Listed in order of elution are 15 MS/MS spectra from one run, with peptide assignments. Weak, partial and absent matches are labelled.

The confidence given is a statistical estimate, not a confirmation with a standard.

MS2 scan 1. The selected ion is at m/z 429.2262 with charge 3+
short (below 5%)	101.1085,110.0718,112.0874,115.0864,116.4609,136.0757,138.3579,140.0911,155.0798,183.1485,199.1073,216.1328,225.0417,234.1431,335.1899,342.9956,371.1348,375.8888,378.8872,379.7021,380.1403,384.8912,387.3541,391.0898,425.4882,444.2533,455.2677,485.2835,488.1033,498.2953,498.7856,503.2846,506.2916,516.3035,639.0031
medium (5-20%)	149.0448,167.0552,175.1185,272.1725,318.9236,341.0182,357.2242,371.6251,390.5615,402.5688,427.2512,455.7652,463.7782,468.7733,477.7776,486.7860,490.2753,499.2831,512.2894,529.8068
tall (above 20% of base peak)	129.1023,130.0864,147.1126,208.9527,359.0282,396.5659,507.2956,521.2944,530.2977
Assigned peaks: y1+ (147.11); y2+ (234.14); y3+ (335.19); b3+ (357.22); b4+ (444.25); y1-H2O+ (129.10); y1-NH3+ (130.09); y2-H2O+ (216.13); b8-H3PO4++ (427.25); b9-H3PO4++ (477.78); b10-H3PO4++ (521.29); precursor-H3PO4+++ (396.57); immonium R-NH3 (112.09)
Proposed peptides:
#1 RLSSLRAS(ph)TSK: 95%
Modifications: phosphorylation on S8; Formula: C49H93N18O20P; Cleavages seen: 5 of 10; Species: Homo sapiens; Measured neutral mass: 1284.657 Da; Order taken from the database: R1-S3, L5-S8

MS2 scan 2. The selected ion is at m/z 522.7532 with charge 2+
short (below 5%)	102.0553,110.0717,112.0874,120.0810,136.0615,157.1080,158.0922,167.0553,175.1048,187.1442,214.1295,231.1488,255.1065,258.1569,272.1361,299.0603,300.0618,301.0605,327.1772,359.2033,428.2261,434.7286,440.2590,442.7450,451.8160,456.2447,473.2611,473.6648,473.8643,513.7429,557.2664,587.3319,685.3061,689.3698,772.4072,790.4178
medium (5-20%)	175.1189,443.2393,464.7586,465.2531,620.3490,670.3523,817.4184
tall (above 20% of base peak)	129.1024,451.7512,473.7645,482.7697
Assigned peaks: y1+ (175.12); y5+ (620.35); b2+ (258.16); b5+ (685.31); y1-H2O+ (157.11); y1-NH3+ (158.09); y2-NH3+ (272.14); y6-H3PO4+ (689.37); y7-H3PO4+ (790.42); b3-H3PO4+ (327.18); b4-H3PO4+ (440.26); b5-H3PO4+ (587.33); b7-H3PO4+ (772.41); precursor-H3PO4++ (473.76); precursor-H2O++ (513.74); immonium R-NH3 (112.09); immonium F (120.08)
Proposed peptides:
#1 RTS(ph)LFANR: 98%
Modifications: phosphorylation on S3; Formula: C41H70N15O15P; Cleavages seen: 4 of 7; Species: Homo sapiens; Measured neutral mass: 1043.492 Da; Order taken from the database: R1-T2, L4-F5, A6-N7

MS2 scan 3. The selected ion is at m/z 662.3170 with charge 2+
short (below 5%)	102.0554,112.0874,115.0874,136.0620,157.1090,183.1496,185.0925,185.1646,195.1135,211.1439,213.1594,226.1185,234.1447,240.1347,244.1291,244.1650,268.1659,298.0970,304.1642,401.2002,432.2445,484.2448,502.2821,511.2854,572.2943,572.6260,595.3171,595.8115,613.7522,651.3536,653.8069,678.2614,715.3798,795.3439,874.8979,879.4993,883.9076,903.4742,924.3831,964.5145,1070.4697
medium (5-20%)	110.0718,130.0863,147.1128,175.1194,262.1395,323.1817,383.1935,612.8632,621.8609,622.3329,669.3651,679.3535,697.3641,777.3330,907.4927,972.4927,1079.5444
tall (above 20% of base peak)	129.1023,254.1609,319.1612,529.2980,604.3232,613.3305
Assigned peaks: y1+ (147.11); y2+ (262.14); y3+ (319.16); y4+ (432.24); y5+ (529.30); y9+ (903.47); y10+ (1070.47); b2+ (254.16); b7+ (795.34); y1-H2O+ (129.10); y1-NH3+ (130.09); y2-H2O+ (244.13); y5-H2O+ (511.29); y10-H3PO4+ (972.49); b3-H3PO4+ (323.18); b6-H2O+ (678.26); b7-H3PO4+ (697.36); b7-H2O+ (777.33); b9-H3PO4+ (907.49); b10-H3PO4+ (964.51); b11-H3PO4+ (1079.54); precursor-H3PO4++ (613.33); precursor-NH3++ (653.81); int. PL-CO (183.15); int. PL (211.14); int. PLG (268.17); int. PLGD (383.19); immonium R-NH3 (112.09)
Proposed peptides:
#1 RPS(ph)STSVPLGDK: 90%
Modifications: phosphorylation on S3; Formula: C52H91N16O22P; Cleavages seen: 7 of 11; Species: Homo sapiens; Measured neutral mass: 1322.619 Da; Order taken from the database: R1-P2, S4-V7

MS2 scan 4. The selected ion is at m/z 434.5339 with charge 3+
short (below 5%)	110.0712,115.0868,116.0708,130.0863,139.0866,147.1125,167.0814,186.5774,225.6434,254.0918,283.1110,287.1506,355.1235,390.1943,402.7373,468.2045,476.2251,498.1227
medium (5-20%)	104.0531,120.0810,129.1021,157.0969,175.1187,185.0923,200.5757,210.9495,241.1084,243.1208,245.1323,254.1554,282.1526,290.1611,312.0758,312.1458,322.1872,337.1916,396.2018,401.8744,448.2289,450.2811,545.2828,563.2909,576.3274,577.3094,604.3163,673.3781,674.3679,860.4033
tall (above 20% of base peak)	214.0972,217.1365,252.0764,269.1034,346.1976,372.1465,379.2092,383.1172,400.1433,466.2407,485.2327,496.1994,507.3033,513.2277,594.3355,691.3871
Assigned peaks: y1+ (147.11); y4+ (594.34); y5+ (691.39); y5++ (346.20); y6++ (402.74); b4+ (498.12); y1-H2O+ (129.10); y1-NH3+ (130.09); y4-H2O+ (576.33); y4-NH3+ (577.31); b4-H3PO4+ (400.14); b5-H3PO4+ (513.23); precursor-H3PO4+++ (401.87); int. RYQ (448.23); int. PRYQ (545.28)
Proposed peptides:
#1 QS(ph)SDLPRYQK: 50%
#2 QSS(ph)DLPRYQK: 40%
Species: Homo sapiens; Measured neutral mass: 1300.580 Da

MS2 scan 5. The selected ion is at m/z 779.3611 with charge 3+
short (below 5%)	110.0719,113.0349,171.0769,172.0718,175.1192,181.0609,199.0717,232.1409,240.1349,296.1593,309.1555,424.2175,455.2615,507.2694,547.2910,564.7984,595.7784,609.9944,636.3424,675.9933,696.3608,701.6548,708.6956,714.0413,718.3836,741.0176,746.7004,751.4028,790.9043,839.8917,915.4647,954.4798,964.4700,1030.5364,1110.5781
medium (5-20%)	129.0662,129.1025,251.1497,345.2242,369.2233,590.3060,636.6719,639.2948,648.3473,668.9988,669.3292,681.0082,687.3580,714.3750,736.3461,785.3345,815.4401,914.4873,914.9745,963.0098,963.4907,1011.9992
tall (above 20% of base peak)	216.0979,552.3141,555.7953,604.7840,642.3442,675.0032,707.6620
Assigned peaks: y1+ (175.12); y2+ (232.14); y3+ (345.22); y11++ (604.78); y14++ (785.33); y19+++ (707.66); b2+ (216.10); y10-H3PO4++ (507.27); y11-H3PO4+ (1110.58); y11-H3PO4++ (555.80); y11-H2O++ (595.78); y12-H3PO4++ (639.29); y14-H3PO4++ (736.35); y19-H3PO4++ (1012.00); b2-NH3+ (199.07); b8-NH3++ (424.22); b10-H3PO4+ (1030.54); precursor-H3PO4+++ (746.70); int. PPT (296.16); int. NPP (309.16); int. PTQK (455.26); int. PPTQK (552.31)
Proposed peptides:
#1 TNPPTQKPPS(ph)PPMS(ph)GRGTLGR: 55%
#2 TNPPTQKPPS(ph)PPMSGRGT(ph)LGR: 30%
Species: Homo sapiens; Measured neutral mass: 2335.061 Da

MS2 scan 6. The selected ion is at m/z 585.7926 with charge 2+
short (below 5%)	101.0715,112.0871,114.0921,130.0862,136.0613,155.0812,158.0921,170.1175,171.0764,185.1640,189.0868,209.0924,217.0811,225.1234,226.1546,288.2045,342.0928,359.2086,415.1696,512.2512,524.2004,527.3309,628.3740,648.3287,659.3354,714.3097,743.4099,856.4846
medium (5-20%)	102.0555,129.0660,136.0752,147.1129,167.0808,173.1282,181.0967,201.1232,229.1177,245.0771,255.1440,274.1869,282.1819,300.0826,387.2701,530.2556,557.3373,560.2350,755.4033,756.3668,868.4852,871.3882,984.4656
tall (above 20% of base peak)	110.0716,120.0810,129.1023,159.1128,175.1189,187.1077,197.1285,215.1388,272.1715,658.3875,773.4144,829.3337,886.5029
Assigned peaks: y1+ (175.12); y2+ (274.19); y3+ (387.27); y6+ (756.37); y7+ (871.39); y8+ (984.47); b2+ (187.11); y1-NH3+ (158.09); y5-H3PO4+ (557.34); y6-H3PO4+ (658.39); y7-H3PO4+ (773.41); y8-H3PO4+ (886.50); b3-H2O+ (282.18); a2+ (159.11); int. DT-CO (189.09); int. TI-H2O (197.13); int. ID-CO (201.12); int. TI (215.14); int. DT (217.08); int. ID (229.12); immonium R-NH3 (112.09)
Proposed peptides:
#1 SVIDTS(ph)TIVR: 65%
#2 SVIDTST(ph)IVR: 20%
#3 SVIDT(ph)STIVR: 15%
Species: Homo sapiens; Measured neutral mass: 1169.571 Da

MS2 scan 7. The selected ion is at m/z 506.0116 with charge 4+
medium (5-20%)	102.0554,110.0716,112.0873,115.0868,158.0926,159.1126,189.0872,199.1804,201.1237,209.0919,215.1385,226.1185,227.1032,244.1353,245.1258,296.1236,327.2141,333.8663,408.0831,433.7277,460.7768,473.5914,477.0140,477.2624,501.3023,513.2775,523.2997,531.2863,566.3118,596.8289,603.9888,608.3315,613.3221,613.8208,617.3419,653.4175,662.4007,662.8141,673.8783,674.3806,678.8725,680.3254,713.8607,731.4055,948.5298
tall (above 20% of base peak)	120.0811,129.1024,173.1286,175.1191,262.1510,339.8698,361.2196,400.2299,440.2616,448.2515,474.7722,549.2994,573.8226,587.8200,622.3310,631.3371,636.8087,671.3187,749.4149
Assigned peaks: y1+ (175.12); y2+ (262.15); y3+ (361.22); y4+ (448.25); y5+ (549.30); y7+ (749.41); b3+ (327.21); b6+ (653.42); b8++ (440.26); b11++ (636.81); b12++ (680.33); y1-NH3+ (158.09); y2-NH3+ (245.13); y5-H2O+ (531.29); y7-H2O+ (731.41); b9-H3PO4+ (948.53); b9-H3PO4++ (474.77); b10-H3PO4++ (523.30); b11-H3PO4++ (587.82); b12-H3PO4++ (631.34); b12-H2O++ (671.32); int. SL-CO (173.13); int. TS (189.09); int. SL (201.12); int. PE-H2O (209.09); int. LT (215.14); int. PE (227.10); immonium E (102.06); immonium R-NH3 (112.09)
Proposed peptides:
#1 RLGGLRPES(ph)PESLTSVSR: 99%
Modifications: phosphorylation on S9; Formula: C81H142N27O31P; Cleavages seen: 10 of 17; Species: Homo sapiens; Measured neutral mass: 2020.017 Da; Order taken from the database: R1-G3, G4-R6, P7-E8, S9-E11

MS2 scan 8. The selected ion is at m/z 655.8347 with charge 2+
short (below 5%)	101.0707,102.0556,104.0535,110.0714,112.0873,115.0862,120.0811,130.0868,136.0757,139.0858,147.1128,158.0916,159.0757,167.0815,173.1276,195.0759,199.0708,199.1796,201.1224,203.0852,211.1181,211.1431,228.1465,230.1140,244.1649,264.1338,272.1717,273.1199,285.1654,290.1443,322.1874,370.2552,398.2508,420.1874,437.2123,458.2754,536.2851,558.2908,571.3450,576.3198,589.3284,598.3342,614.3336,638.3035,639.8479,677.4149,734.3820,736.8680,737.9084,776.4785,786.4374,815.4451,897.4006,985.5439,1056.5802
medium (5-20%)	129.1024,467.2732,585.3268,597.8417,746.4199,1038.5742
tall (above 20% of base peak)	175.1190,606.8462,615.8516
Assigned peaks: y1+ (175.12); y2+ (290.14); y3+ (437.21); y4+ (536.29); y6+ (746.42); b2+ (228.15); b3+ (285.17); b4+ (398.25); y1-NH3+ (158.09); y2-NH3+ (273.12); y3-NH3+ (420.19); y7-H3PO4+ (815.45); y9-H3PO4+ (985.54); b2-NH3+ (211.12); b5-H3PO4+ (467.27); b7-H3PO4+ (677.41); b8-H3PO4+ (776.48); b10-H3PO4+ (1038.57); a4+ (370.26); precursor-H3PO4++ (606.85); int. PI (211.14); immonium R-NH3 (112.09); immonium F (120.08)
Proposed peptides:
#1 ARGIS(ph)PIVFDR: 99%
Modifications: phosphorylation on S5; Formula: C55H92N17O18P; Cleavages seen: 8 of 10; Species: Homo sapiens; Measured neutral mass: 1309.655 Da; Order taken from the database: A1-R2, P6-I7

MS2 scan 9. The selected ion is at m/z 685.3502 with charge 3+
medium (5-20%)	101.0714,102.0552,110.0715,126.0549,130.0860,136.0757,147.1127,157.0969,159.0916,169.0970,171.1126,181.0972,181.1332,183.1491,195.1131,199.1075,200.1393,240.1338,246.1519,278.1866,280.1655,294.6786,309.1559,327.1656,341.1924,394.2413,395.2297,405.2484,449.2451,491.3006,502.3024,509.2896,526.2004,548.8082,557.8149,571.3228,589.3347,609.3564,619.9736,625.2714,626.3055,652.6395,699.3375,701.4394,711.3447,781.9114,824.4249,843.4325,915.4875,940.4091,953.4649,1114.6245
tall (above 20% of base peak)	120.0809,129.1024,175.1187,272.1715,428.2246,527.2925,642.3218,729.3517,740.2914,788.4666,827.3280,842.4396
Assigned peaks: y1+ (175.12); y2+ (272.17); y4+ (526.20); y5+ (625.27); y6+ (740.29); y7+ (827.33); y8+ (940.41); b2+ (200.14); b4+ (394.24); b5+ (491.30); b5++ (246.15); b6++ (294.68); b7+ (701.44); b8+ (788.47); b11+ (1114.62); b11++ (557.81); y3-H3PO4+ (341.19); y4-H3PO4+ (428.22); y5-H3PO4+ (527.29); y6-H3PO4+ (642.32); y7-H3PO4+ (729.35); y8-H3PO4+ (842.44); y15-H3PO4++ (781.91); b3-NH3+ (280.17); b6-NH3+ (571.32); b11-H2O++ (548.81); int. AP (169.10); int. PT-CO (171.11); int. PT-H2O (181.10); int. PP (195.11); int. PT (199.11); int. PTQ-H2O (309.16); int. PTQ (327.17); int. PPIS (395.23); int. PPPI (405.25); int. PPPPI (502.30); int. PPPPIS (589.33); immonium Q (101.07)
Proposed peptides:
#1 KAPPPPISPTQLSDVSS(ph)PR: 98%
Modifications: phosphorylation on S17; Formula: C87H145N24O31P; Cleavages seen: 13 of 18; Species: Homo sapiens; Measured neutral mass: 2053.029 Da; Order taken from the database: K1-A2, P9-Q11, S16-S17

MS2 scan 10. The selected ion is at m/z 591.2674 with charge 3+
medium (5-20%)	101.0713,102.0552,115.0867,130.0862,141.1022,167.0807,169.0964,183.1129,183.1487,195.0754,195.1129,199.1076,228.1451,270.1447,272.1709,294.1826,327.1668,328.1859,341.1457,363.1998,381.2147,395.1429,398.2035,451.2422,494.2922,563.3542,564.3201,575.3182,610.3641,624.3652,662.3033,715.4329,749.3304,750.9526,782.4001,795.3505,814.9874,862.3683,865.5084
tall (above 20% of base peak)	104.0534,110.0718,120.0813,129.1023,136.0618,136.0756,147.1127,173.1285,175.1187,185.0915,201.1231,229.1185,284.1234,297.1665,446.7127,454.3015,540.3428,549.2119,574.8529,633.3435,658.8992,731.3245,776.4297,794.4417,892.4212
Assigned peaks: y1+ (147.11); y4+ (454.30); y7+ (795.35); y8+ (892.42); y8++ (446.71); b2+ (228.15); b3+ (395.14); b5+ (549.21); b6+ (662.30); b7+ (749.33); y1-H2O+ (129.10); y1-NH3+ (130.09); y6-H3PO4+ (610.36); y8-H3PO4+ (794.44); b3-H3PO4+ (297.17); b5-H3PO4+ (451.24); b6-H3PO4+ (564.32); b7-H2O+ (731.32); b8-H3PO4+ (782.40); b8-H2O+ (862.37); immonium M (104.05)
Proposed peptides:
#1 RAS(ph)PGLSMPSSS(ph)PPIK: 75%
#2 RAS(ph)PGLSMPSS(ph)SPPIK: 20%
#3 RAS(ph)PGLSMPS(ph)SSPPIK: 5%
Species: Homo sapiens; Measured neutral mass: 1770.780 Da

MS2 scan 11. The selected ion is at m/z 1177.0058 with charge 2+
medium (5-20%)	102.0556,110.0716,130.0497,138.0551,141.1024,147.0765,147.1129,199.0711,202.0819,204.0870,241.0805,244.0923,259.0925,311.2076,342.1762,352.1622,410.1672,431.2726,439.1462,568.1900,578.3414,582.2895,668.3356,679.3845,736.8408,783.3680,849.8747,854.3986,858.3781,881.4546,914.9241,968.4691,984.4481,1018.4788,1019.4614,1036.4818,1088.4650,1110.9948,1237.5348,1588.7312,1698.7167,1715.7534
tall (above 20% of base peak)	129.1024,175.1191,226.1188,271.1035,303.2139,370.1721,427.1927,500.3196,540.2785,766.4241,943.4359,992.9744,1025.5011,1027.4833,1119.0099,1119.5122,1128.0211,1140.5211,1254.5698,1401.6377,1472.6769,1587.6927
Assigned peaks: y1+ (175.12); y2+ (303.21); y3+ (431.27); y4+ (578.34); y5+ (679.38); y6+ (766.42); y7+ (881.45); y8+ (968.47); y9+ (1025.50); y10+ (1140.52); y11+ (1254.57); y12+ (1401.64); y13+ (1472.68); y13++ (736.84); y14+ (1587.69); y15+ (1715.75); y15++ (858.38); y16++ (914.92); y17++ (943.44); y18++ (992.97); b2+ (202.08); y11-NH3+ (1237.53); y15-NH3+ (1698.72); y15-NH3++ (849.87); y18-NH3++ (984.45); y19-H3PO4++ (1027.48); b3-H3PO4+ (271.10); b4-H3PO4+ (370.17); b5-H3PO4+ (427.19); b6-H3PO4+ (540.28); b7-H3PO4+ (668.34); b8-H3PO4+ (783.37); b9-H3PO4+ (854.40); precursor-H3PO4++ (1128.02); int. QD (244.09)
Proposed peptides:
#1 SNS(ph)VGIQDAFNDGSDSTFQKR: 98%
Modifications: phosphorylation on S3; Formula: C94H146N29O40P; Cleavages seen: 19 of 20; Species: Homo sapiens; Measured neutral mass: 2351.997 Da; Order taken from the database: S1-N2

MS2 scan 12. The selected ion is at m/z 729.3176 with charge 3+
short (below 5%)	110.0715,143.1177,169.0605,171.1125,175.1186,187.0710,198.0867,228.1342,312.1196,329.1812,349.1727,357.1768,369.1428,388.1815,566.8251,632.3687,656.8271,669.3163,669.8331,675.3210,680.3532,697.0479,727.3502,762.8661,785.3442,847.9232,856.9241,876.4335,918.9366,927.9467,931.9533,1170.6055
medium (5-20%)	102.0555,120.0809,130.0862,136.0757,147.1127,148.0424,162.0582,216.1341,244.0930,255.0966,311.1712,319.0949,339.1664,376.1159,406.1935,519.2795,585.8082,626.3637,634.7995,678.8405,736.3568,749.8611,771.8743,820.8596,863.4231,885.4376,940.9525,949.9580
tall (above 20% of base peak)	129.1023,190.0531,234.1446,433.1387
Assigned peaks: y1+ (147.11); y2+ (234.14); y3+ (349.17); y4+ (406.19); y5+ (519.28); y6+ (632.37); y11++ (634.80); y14++ (785.34); y15++ (820.86); b1+ (190.05); b2+ (319.09); b3+ (376.12); b4+ (433.14); y1-H2O+ (129.10); y1-NH3+ (130.09); y2-H2O+ (216.13); y4-H2O+ (388.18); y11-H3PO4+ (1170.61); y11-H3PO4++ (585.81); y13-H3PO4++ (678.84); y14-H3PO4++ (736.36); y15-H3PO4++ (771.87); y17-H3PO4++ (856.92); y18-H3PO4++ (885.44); y19-H3PO4++ (949.96); b2-CH4SO+ (255.10); b3-CH4SO+ (312.12); b4-CH4SO+ (369.14); a1+ (162.06); int. GL-CO (143.12); int. EG-H2O (169.06); int. GL (171.11); int. EG (187.07); int. GGL (228.13); int. EGG (244.09); int. EGGL (357.18); immonium E (102.06)
Proposed peptides:
#1 (ac)-M(ox)EGGLADGEPDRTS(ph)LLGDSK: 70%
#2 (ac)-M(ox)EGGLADGEPDRT(ph)SLLGDSK: 30%
Species: Homo sapiens; Measured neutral mass: 2184.931 Da

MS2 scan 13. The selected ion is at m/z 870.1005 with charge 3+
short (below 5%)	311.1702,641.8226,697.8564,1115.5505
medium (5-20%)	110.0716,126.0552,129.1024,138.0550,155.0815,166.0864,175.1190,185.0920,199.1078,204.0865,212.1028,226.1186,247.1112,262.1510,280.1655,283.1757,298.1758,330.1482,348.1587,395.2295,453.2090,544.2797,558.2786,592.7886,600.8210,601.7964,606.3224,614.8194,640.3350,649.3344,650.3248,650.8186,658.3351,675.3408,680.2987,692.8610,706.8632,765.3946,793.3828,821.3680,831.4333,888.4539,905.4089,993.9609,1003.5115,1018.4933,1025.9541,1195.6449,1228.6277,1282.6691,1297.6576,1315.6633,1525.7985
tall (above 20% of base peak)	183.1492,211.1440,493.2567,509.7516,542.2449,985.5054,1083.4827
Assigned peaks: y1+ (175.12); y2+ (262.15); y6+ (606.32); y11+ (1083.48); y11++ (542.24); b2+ (211.14); b8+ (793.38); b10+ (1018.49); b10++ (509.75); b11+ (1115.55); b11++ (558.28); b12+ (1228.63); b12++ (614.82); b13+ (1315.66); b13++ (658.34); b14++ (706.86); b15+ (1525.80); y7-H3PO4+ (675.34); y9-H3PO4+ (831.43); y10-H3PO4+ (888.45); y11-H3PO4+ (985.51); y11-H3PO4++ (493.26); y13-H3PO4+ (1195.64); y14-H3PO4+ (1282.67); b4-H2O+ (395.23); b13-H2O+ (1297.66); b13-H2O++ (649.33); b14-H2O++ (697.86); a2+ (183.15); int. PG (155.08); int. SP (185.09); int. PT (199.11); int. PGG (212.10); int. PQ (226.12); int. PIS-H2O (280.17); int. PIS (298.18); int. PGGV (311.17); immonium H (110.07)
Proposed peptides:
#1 LPTTDGAHPQPISPIPGGVS(ph)SSGLSR: 90%
Modifications: phosphorylation on S20; Formula: C109H179N32O40P; Cleavages seen: 11 of 25; Species: Homo sapiens; Measured neutral mass: 2607.280 Da; Order taken from the database: L1-P2, T3-H8, P9-Q10, P16-S20, S21-L24

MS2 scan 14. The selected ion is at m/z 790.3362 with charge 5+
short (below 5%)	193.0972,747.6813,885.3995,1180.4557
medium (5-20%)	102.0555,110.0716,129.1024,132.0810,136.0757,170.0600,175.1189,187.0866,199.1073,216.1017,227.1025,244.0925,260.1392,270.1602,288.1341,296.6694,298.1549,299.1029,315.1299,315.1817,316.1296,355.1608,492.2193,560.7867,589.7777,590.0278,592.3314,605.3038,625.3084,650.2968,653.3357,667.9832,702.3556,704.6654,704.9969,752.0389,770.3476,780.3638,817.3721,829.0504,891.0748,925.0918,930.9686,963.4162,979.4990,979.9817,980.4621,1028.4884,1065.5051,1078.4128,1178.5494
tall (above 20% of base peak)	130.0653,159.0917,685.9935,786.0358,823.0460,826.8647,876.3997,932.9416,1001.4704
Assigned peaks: y1+ (175.12); y4+ (592.33); y4++ (296.67); y8++ (560.79); y9++ (625.31); y12++ (826.86); y13++ (876.40); y14++ (932.94); y15++ (1001.47); y15+++ (667.98); y16++ (1065.51); y18++ (1178.55); y18+++ (786.04); y19+++ (829.05); y20+++ (891.07); b2+ (315.18); b5+ (650.30); b2-NH3+ (298.15); b9-H3PO4+ (1078.41); int. EP-CO (199.11); int. EP (227.10); int. TW-CO (260.14); int. TW (288.13); int. WE (316.13); int. PEQ (355.16); int. PEQH (492.22); int. PEQHL (605.30); immonium E (102.06); immonium H (110.07); immonium Y (136.08); immonium W (159.09)
Proposed peptides:
#1 WKGYDS(ph)EDDTWEPEQHLVNC(cam)EEYIHDFNRR: 85%
#2 WKGYDSEDDT(ph)WEPEQHLVNC(cam)EEYIHDFNRR: 10%
Modifications: phosphorylation on S6 and carbamidomethylation on C20; Formula: C169H236N47O60PS; Cleavages seen: 14 of 29; Species: Homo sapiens; Measured neutral mass: 3946.645 Da; Order taken from the database: W1-K2, G3-D5, S6-T10, P13-E14, N19-E21, Y23-D26, F27-R29

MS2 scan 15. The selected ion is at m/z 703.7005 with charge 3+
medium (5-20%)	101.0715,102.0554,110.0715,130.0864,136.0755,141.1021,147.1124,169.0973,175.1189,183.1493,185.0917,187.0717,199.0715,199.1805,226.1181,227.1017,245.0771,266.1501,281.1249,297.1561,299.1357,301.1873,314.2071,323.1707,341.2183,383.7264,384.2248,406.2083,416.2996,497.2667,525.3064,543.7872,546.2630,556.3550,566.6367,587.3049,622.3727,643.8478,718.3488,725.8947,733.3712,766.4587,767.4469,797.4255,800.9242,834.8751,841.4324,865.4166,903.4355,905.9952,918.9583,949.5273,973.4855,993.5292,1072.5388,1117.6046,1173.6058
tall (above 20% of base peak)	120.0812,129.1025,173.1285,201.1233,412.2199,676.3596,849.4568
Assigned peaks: y1+ (175.12); y3+ (416.30); b2+ (201.12); b3+ (314.21); y5-H3PO4+ (556.36); y8-H3PO4+ (973.49); y9-H3PO4+ (1072.54); y10-H3PO4+ (1173.61); y10-H3PO4++ (587.30); y11-H3PO4++ (643.85); y14-H3PO4++ (800.92); y15-H3PO4++ (849.46); y16-H3PO4++ (906.00); a2+ (173.13); int. PSN-H2O (281.12); int. PSN (299.14); int. NLL (341.22); int. LPSN (412.22); int. PSNLL (525.31); immonium Q (101.07); immonium E (102.06)
Proposed peptides:
#1 SILPSNLLTVC(cam)QEGT(ph)LKR: 99%
Modifications: carbamidomethylation on C11 and phosphorylation on T15; Formula: C87H154N25O31PS; Cleavages seen: 4 of 17; Species: Homo sapiens; Measured neutral mass: 2108.080 Da; Order taken from the database: S1-I2, P4-T15, L16-K17

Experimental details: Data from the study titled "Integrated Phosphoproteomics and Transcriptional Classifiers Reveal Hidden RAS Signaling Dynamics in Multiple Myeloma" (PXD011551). Taxon: Homo sapiens. Phosphoproteomics of human multiple myeloma cell lines to study RAS-related signaling. Here two lines, MM.1S and AMO-1, are profiled in three biological replicates each, label-free. Cells lysed in guanidine HCl, trypsin digested, desalted on C18, phosphopeptides enriched by Fe3+-IMAC; nanoLC 3.5 h gradient on C18, Q Exactive Plus, data-dependent HCD, label-free. Sample details: health: multiple myeloma; strain: MM.1S; extract: phosphopeptide enrichment (Fe3+-IMAC). The peptides result from digestion with trypsin. Acquired on Q Exactive Plus with HCD.